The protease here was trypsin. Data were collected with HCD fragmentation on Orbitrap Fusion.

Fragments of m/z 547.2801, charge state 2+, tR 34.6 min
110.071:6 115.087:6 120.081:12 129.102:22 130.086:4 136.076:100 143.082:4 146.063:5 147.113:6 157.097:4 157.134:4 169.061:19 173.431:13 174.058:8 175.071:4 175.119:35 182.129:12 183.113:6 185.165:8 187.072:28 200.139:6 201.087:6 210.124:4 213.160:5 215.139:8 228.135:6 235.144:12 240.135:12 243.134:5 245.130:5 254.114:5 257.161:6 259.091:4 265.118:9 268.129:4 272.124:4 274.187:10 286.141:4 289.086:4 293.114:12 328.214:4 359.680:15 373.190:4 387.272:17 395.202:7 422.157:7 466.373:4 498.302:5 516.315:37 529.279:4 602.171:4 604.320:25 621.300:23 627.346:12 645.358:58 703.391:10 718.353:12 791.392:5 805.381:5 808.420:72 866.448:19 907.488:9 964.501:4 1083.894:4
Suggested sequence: EGVYEEIVR (very high, 99%)
Modifications: none
Molecular formula: C48H76N12O17
Calculated mass: 1092.5451 Da
Share of listed intensity explained: 63%
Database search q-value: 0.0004
Precursor neutral mass: 1092.546 Da
Stretches of unproven order: E1-G2
Fragment ions: imm. Y 136.08 | y6 808.42 | y5 645.36 | y4 516.32 | y1 175.12 | b2 187.07 | int. GV-CO 129.10 | b2-H2O 169.06 | y3 387.27 | int. YE 293.11 | y5-H2O 627.35 | y2 274.19 | int. YE-CO 265.12 | y7 907.49 | int. EI-CO 215.14 | int. IV-CO 185.17 | int. YEE 422.16 | y2-NH3 257.16 | int. EI 243.13 | y4-H2O 498.30 | y6-NH3 791.39 | int. IV 213.16 | int. EE 259.09 | b3 286.14 | int. GV 157.10 | b3-H2O 268.13